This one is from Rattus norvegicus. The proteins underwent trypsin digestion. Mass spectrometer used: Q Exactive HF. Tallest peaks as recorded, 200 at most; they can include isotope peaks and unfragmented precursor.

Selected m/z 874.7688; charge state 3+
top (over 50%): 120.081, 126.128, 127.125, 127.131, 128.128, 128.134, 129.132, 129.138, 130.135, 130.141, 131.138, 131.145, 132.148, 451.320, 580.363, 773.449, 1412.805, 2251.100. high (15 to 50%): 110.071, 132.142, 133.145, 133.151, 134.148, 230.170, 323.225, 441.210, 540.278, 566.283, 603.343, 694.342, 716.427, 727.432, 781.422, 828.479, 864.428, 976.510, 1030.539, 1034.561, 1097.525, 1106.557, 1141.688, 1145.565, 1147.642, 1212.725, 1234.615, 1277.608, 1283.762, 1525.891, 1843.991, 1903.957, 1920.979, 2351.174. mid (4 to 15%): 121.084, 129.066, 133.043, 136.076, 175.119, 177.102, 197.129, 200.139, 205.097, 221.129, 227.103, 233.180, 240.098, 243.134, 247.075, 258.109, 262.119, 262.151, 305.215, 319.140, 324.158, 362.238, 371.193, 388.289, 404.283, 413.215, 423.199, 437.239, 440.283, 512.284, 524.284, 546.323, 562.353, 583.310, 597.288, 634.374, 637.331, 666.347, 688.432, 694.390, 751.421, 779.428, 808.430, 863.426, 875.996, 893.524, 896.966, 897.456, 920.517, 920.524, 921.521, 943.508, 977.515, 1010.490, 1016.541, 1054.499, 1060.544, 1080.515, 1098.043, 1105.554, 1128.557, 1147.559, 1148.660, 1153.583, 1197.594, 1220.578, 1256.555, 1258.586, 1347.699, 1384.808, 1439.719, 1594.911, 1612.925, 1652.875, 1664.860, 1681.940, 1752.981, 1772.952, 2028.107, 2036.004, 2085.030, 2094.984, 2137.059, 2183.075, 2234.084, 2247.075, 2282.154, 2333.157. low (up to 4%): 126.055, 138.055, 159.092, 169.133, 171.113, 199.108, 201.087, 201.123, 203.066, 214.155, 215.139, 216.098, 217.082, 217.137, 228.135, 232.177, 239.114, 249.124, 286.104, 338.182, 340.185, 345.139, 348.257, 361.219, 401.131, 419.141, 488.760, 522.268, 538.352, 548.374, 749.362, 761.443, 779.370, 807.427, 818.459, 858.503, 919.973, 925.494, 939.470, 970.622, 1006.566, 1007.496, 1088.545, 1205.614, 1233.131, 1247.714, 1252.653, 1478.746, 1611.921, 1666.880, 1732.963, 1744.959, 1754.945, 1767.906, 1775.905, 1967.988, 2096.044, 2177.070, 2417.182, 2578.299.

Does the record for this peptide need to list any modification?
Yes. What should be reported: a TMTpro tag on K20.

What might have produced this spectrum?
TTTHVPPELEQIMDSDTFEK[+304.2071]
Match probability: 99%

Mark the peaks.
imm H (110.071), imm F (120.081), imm F M+1 (121.084), tag reporter (126.128), tag reporter (127.125), tag reporter (127.131), tag reporter (128.128), tag reporter (128.134), tag reporter (129.132), tag reporter (129.138), tag reporter (130.135), tag reporter (130.141), tag reporter (131.138), tag reporter (131.145), tag reporter (132.142), tag reporter (132.148), tag reporter (133.145), tag reporter (133.151), tag reporter (134.148), intact tag (305.215), int. PPE (324.158), int. THV (338.182), int. PEL (340.185), int. LEQ (371.193), a4 (413.215), int. DSDT (419.141), b4-H2O (423.199), int. PPEL (437.239), b4 (441.210), y1 (451.320), b9(2+) (488.760), a5 (512.284), b5-H2O (522.268), b5 (540.278), y2-H2O (562.353), int. PPELE (566.283), y2 (580.363), int. PELEQ (597.288), b6 (637.331), int. PPELEQ (694.342), y3 (727.432), y4 (828.479), b8 (863.426), y5-H2O (925.494), y5 (943.508), b9 (976.510), b9 M+1 (977.515), y6 (1030.539), b10 (1105.554), y7 (1145.565), y8-H2O (1258.586)

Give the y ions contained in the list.
y1, y2, y3, y4, y5, y6 and y7.

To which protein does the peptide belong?
CAAX prenyl protease (Zmpste24, A6IS04), residues 47 to 66.

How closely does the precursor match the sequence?
Theory gives m/z 874.7691; the error is then -0.4 ppm.